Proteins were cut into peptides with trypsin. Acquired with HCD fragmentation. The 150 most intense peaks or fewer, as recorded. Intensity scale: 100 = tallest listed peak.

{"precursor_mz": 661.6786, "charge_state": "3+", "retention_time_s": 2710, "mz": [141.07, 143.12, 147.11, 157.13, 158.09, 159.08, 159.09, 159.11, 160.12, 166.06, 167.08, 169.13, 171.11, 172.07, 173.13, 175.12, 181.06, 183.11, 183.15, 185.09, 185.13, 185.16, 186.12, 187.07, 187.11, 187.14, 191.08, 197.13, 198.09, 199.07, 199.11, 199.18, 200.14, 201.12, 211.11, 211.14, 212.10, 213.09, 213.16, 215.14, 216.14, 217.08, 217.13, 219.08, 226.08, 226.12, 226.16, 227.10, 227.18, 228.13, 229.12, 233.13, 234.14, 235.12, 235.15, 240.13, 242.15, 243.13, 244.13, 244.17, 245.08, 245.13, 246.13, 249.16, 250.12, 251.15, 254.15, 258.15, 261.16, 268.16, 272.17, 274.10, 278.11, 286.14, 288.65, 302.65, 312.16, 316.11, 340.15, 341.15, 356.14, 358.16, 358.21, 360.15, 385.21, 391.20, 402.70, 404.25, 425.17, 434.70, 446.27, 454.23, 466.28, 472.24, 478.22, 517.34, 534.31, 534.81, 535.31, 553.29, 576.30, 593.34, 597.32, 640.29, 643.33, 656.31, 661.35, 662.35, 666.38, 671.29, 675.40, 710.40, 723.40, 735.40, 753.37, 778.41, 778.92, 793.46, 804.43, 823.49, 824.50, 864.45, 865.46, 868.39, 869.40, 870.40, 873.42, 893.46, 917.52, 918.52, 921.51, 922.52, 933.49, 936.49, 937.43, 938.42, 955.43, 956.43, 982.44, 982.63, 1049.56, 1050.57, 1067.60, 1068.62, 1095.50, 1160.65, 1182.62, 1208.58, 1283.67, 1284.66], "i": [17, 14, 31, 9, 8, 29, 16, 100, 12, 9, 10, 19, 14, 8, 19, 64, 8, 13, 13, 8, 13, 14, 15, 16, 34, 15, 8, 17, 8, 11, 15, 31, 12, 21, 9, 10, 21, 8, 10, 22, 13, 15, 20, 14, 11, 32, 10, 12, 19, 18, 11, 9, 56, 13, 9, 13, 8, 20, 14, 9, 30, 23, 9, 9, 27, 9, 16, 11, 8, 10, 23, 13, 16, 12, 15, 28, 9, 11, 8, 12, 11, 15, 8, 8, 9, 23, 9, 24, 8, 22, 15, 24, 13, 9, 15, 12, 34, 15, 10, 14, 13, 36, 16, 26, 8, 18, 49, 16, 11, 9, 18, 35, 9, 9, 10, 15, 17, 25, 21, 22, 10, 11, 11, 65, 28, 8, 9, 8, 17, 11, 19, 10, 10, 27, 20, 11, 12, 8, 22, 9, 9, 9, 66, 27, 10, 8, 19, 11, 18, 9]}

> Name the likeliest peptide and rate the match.
ASADELLTDPFILMYKR (secure)

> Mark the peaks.
175.12 (y1), 466.28 (y3), 597.32 (y4), 710.40 (y5), 823.49 (y6), 1067.60 (y8), 534.31 (y8++), 1182.62 (y9), 1283.67 (y10), 159.08 (b2), 158.09 (y1-NH3), 141.07 (b2-H2O), 212.10 (b3-H2O), 534.81 (y8++ 13C), 535.31 (y8++ 13C2), 824.50 (y6 13C)